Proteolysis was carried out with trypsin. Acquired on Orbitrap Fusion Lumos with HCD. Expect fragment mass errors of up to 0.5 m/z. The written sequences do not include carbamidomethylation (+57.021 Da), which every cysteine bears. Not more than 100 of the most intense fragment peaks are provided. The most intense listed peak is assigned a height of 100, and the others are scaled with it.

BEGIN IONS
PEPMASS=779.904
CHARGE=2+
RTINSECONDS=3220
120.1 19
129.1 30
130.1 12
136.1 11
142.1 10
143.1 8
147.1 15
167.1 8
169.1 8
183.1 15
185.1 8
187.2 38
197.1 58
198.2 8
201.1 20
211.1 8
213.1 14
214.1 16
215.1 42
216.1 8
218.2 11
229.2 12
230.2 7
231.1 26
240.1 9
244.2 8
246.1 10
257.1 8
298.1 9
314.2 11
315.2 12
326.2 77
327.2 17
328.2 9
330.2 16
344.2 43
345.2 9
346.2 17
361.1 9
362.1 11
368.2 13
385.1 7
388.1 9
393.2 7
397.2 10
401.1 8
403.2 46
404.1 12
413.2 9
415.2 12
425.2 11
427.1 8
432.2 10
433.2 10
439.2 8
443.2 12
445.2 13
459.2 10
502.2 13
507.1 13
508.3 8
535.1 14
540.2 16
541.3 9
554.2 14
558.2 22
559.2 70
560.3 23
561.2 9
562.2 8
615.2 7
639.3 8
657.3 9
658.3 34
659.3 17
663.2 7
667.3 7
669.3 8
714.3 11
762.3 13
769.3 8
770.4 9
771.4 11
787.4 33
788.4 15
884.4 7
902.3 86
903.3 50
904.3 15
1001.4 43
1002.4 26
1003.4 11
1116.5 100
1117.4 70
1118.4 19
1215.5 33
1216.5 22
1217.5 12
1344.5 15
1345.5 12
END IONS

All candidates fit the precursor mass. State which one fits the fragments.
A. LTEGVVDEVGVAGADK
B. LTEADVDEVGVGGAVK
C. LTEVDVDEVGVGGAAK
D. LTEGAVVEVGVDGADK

C fits best.

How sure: very high, 99%
Peak labels:
- 147.1: y1
- 218.2: y2
- 346.2: y4
- 403.2: y5
- 502.2: y6
- 559.2: y7
- 658.3: y8
- 787.4: y9
- 902.3: y10
- 1001.4: y11
- 1116.5: y12
- 1215.5: y13
- 1344.5: y14
- 215.1: b2
- 344.2: b3
- 443.2: b4
- 558.2: b5
- 657.3: b6
- 129.1: y1-H2O
- 769.3: y9-H2O
- 884.4: y10-H2O
- 197.1: b2-H2O
- 326.2: b3-H2O
- 425.2: b4-H2O
- 540.2: b5-H2O
- 639.3: b6-H2O
- 187.2: a2
- 415.2: a4
- 404.1: y5 M+1
- 560.3: y7 M+1
- 659.3: y8 M+1
- 788.4: y9 M+1
- 903.3: y10 M+1
- 1002.4: y11 M+1
- 1117.4: y12 M+1
- 1216.5: y13 M+1
- 1345.5: y14 M+1